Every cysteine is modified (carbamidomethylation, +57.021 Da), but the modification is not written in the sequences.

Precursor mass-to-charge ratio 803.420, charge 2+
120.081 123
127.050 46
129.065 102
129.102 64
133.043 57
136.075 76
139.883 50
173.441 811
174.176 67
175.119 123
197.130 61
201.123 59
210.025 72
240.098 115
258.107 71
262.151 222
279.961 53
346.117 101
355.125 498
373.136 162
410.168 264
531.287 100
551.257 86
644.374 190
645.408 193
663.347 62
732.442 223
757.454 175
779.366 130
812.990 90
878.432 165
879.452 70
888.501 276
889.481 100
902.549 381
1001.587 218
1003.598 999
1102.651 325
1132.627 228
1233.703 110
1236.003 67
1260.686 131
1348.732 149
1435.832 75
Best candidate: EQDMVTGLSPLLFR [firm, 99%]
Molecular formula: C71H116N18O22S | Calculated monoisotopic mass: 1604.8232 Da | Cleavages seen: 8 of 13 | From protein: non-specific serine/threonine protein kinase (Mast2, B1AST7) | Organism: Mus musculus | Residues whose order the peaks leave open: E1-Q2, G7-L8, P10-F13
Peak labels: 1003.598 [y9], 355.125 [b3-H2O], 902.549 [y8], 1102.651 [y10], 732.442 [y6], 645.408 [y5], 373.136 [b3], 1348.732 [y12], 120.081 [F immonium], 175.119 [y1], 240.098 [b2-H2O], 1233.703 [y11], 258.107 [b2], 201.123 [int(VT)]

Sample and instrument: This sample is of Mus musculus origin. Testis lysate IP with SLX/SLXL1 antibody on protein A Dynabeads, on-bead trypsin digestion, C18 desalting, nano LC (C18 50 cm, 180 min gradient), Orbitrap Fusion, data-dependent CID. Sample conditions: material: testis lysate; treatment: SLX/SLXL1 antibody immunoprecipitation. Proteolytic enzyme: trypsin. Fragmented using HCD.